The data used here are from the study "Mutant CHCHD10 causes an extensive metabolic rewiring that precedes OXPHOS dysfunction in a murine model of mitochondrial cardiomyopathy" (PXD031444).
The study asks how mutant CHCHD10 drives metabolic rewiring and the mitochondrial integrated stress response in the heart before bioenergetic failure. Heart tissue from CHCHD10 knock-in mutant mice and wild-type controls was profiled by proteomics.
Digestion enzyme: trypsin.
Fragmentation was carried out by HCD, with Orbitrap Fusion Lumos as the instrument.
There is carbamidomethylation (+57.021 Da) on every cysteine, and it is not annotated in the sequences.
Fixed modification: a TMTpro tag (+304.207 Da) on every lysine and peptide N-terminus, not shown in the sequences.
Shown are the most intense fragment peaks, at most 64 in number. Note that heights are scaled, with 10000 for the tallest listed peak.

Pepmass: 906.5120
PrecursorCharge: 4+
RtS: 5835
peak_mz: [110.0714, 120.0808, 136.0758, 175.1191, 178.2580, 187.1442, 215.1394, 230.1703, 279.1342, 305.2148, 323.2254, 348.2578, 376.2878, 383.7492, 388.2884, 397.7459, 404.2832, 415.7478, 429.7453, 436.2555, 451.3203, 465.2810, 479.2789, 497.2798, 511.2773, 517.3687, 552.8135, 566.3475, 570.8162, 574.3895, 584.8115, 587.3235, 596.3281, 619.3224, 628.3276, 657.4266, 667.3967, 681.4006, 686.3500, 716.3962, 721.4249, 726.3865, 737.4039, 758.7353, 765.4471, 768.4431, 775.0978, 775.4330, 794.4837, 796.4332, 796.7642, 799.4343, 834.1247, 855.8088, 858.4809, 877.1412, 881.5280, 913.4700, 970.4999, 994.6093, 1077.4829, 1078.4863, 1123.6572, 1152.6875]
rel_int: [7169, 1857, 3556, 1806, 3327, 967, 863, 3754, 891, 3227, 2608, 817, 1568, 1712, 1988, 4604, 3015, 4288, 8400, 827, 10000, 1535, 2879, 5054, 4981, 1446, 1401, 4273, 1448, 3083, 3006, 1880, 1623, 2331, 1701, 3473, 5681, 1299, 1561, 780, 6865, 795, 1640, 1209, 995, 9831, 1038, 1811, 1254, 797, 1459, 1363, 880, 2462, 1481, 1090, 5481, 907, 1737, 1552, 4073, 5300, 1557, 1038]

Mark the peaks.
110.0714 is Imm-H, 120.0808 is Imm-F, 136.0758 is Imm-Y, 187.1442 is int IT-CO, 215.1394 is int IT, 305.2148 is intact tag, 376.2878 is a1, 404.2832 is b1, 429.7453 is b5++, 451.3203 is y1, 511.2773 is b6++, 517.3687 is b2, 566.3475 is y2, 574.3895 is b3, 584.8115 is b7++, 619.3224 is b8-H2O++, 628.3276 is b8++, 657.4266 is b4-CH4SO, 667.3967 is y3, 721.4249 is b4, 726.3865 is b10++, 758.7353 is b14+++, 768.4431 is y4, 794.4837 is b5-CH4SO, 796.4332 is b15+++, 796.7642 is b15+++ isotope, 834.1247 is b16+++, 858.4809 is b5, 877.1412 is b17+++, 881.5280 is y5, 994.6093 is y6, 1123.6572 is y7

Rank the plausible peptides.
- VIGM[Oxidation]HYFSPVDKM[Oxidation]QLLEIITTDK	99%

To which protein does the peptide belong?
Trifunctional enzyme subunit alpha, mitochondrial (Hadha, Q8BMS1), residues 494 to 516.

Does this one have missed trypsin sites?
1: after K12.